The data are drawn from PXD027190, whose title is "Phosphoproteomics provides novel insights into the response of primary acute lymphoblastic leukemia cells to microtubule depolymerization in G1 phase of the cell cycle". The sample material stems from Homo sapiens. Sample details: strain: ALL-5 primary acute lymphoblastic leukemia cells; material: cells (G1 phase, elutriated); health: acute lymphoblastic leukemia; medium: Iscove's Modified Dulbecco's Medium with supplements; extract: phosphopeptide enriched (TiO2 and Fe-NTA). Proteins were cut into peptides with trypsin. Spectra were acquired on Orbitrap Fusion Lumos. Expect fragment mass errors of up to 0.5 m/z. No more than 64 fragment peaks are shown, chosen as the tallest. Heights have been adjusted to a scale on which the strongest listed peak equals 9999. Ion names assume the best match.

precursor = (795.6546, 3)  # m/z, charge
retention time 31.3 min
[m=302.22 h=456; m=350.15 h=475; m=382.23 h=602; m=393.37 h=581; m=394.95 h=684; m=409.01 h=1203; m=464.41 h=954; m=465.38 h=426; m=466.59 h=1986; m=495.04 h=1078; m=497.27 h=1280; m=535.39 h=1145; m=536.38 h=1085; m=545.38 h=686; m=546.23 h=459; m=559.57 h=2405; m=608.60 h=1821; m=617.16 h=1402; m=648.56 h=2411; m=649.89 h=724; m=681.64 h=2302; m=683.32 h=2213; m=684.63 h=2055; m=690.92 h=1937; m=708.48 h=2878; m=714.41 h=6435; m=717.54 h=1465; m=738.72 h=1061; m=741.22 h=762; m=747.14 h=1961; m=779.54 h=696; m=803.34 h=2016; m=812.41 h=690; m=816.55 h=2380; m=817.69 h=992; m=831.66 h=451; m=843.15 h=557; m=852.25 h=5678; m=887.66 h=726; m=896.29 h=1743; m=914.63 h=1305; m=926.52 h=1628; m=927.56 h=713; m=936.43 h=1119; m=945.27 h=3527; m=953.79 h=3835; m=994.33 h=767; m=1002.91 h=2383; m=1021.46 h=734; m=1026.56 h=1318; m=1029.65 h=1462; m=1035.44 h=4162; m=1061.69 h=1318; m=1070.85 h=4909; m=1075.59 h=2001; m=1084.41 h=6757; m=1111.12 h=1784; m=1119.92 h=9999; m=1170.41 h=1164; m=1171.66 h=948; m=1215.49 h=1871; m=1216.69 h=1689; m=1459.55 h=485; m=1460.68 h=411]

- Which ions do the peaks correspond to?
  * 1119.92 = b18 2+
* 1084.41 = b17 2+
* 852.25 = b13 2+
* 1070.85 = b18-H3PO4 2+
* 1035.44 = b17-H3PO4 2+
* 953.79 = b16-H3PO4 2+
* 945.27 = b15 2+
* 648.56 = b4
* 559.57 = b9-H3PO4 2+
* 816.55 = b6-H3PO4
* 681.64 = b11-H3PO4 2+
* 683.32 = y6
* 803.34 = b13-H3PO4 2+
* 1215.49 = b9
* 608.60 = b9 2+
* 896.29 = b15-H3PO4 2+
* 1216.69 = b9 isotope
* 926.52 = y8
* 717.54 = b5-H3PO4
* 1029.65 = b7
* 617.16 = b10-H3PO4 2+
* 914.63 = b6
* 497.27 = y4
* 1170.41 = y10
* 535.39 = b3
* 738.72 = b12-H3PO4 2+
* 817.69 = b6-H3PO4 isotope
* 464.41 = b2
* 927.56 = y8 isotope
* 812.41 = y7
* 382.23 = y3
* 393.37 = b1
* 843.15 = b13-H2O 2+
* 1459.55 = b11
* 831.66 = b14-H3PO4 2+
* 1460.68 = b11 isotope

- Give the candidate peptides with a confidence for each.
  [TMT6plex]-YAALS[Phospho]VDGEDENEGEDYAE
Match confidence: confident, 99%
Alternative assignments: none

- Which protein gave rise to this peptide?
  Eukaryotic translation initiation factor 4B (EIF4B, P23588), residues 593 to 611.